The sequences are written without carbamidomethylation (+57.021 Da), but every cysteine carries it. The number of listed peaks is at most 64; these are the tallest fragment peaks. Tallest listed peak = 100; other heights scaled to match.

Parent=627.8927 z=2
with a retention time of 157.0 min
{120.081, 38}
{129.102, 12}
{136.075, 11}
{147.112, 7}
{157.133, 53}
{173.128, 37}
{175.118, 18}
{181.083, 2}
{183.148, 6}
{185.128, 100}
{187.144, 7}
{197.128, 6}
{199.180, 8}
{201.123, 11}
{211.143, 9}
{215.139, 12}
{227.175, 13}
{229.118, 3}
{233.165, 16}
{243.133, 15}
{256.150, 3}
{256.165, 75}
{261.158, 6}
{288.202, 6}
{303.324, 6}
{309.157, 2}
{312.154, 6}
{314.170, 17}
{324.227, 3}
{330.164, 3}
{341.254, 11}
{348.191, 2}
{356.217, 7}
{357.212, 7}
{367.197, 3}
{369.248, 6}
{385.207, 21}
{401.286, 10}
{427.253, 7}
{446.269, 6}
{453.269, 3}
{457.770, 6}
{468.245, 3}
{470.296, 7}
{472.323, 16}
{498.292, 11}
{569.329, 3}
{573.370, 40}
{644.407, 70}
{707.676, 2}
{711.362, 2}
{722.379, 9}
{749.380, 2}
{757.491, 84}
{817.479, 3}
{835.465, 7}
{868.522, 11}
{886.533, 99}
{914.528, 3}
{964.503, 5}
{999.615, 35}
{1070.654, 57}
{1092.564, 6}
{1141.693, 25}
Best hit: IAALELATALLR - 99%
Modified residues: none
Explained intensity: 76%
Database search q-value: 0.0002
Measured neutral mass: 1253.771 Da
Stretches of unproven order: none
Peak annotations:
185.128  b2
886.533  y8
757.491  y7
256.165  b3
644.407  y6
1070.654  y10
157.133  a2
573.370  y5
999.615  y9
1141.693  y11
385.207  AALE internal
175.118  y1
314.170  ALE internal
472.323  y4
243.133  LE internal
227.175  LL internal
215.139  LE-CO internal
498.292  b5
868.522  y8-H2O
341.254  a4
401.286  y3
199.180  LL-CO internal
356.217  LEL internal
470.296  a5
427.253  ALEL internal
357.212  LATA internal
288.202  y2
369.248  b4

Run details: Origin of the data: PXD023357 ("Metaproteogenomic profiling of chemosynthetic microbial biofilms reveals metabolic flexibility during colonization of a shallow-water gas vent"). Recorded for this sample: organism: microbial mat metagenome (Epsilon- and Gammaproteobacteria); material: filamentous microbial biofilm; setting: shallow-water marine gas vent, about 3 m depth; extract: total protein, Laemmli buffer and urea, in-gel trypsin digest; method: label-free nanoLC-MS/MS, C18, Q Exactive HF, data-dependent acquisition. Digestion of the proteins employed trypsin.